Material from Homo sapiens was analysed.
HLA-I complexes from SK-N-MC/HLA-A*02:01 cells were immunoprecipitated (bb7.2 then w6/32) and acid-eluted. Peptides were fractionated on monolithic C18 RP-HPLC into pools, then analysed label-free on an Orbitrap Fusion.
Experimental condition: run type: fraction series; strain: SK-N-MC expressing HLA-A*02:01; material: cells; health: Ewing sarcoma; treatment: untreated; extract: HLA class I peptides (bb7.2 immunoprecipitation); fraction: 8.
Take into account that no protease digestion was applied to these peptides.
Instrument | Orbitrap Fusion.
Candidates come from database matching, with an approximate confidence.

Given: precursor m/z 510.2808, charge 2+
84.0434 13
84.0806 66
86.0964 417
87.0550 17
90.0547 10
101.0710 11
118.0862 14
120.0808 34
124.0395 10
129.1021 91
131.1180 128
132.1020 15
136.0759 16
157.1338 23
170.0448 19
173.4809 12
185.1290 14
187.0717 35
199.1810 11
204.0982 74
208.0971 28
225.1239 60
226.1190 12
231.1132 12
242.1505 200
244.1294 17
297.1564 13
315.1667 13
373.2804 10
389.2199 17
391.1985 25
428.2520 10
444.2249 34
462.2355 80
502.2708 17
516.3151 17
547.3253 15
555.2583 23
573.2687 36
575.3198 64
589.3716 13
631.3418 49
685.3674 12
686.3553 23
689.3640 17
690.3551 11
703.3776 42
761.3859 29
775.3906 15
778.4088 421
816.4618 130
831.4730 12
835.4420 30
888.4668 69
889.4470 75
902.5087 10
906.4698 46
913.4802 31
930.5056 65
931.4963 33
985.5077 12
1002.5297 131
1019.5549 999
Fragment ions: 90.05 (y1 +A) | 204.10 (y2 +N) | 516.32 (y5 +KAI) | 631.34 (y6 +D) | 778.41 (y7 +F) | 906.47 (y8 +Q) | 242.15 (b2 +LQ) | 389.22 (b3 +F) | 703.38 (b6 +DKA) | 816.46 (b7 +I) | 930.51 (b8 +N) | 187.07 (y2-NH3) | 761.39 (y7-NH3) | 888.47 (y8-H2O) | 889.45 (y8-NH3) | 225.12 (b2-NH3) | 685.37 (b6-H2O) | 686.36 (b6-NH3) | 913.48 (b8-NH3) | 902.51 (a8) | 1019.55 (precursor) | 157.13 (int(AI-CO)) | 185.13 (int(AI)) | 244.13 (int(DK)) | 315.17 (int(DKA)) | 391.20 (int(FDK)) | 428.25 (int(DKAI)) | 462.24 (int(FDKA)) | 84.04 (imm Q-NH3) | 84.08 (imm K-NH3) | 86.10 (imm L/I) | 87.06 (imm N) | 101.07 (imm Q) | 120.08 (imm F)
Rank 1: LQFDKAINA
Confidence: 99%
Runners-up: none found
PTMs: none
Calculated monoisotopic mass: 1018.5447 Da
Bond coverage: 7 of 8
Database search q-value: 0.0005
Protein's organism: Homo sapiens
Observed mass: 1018.547 Da
Order taken from the database: K5-A6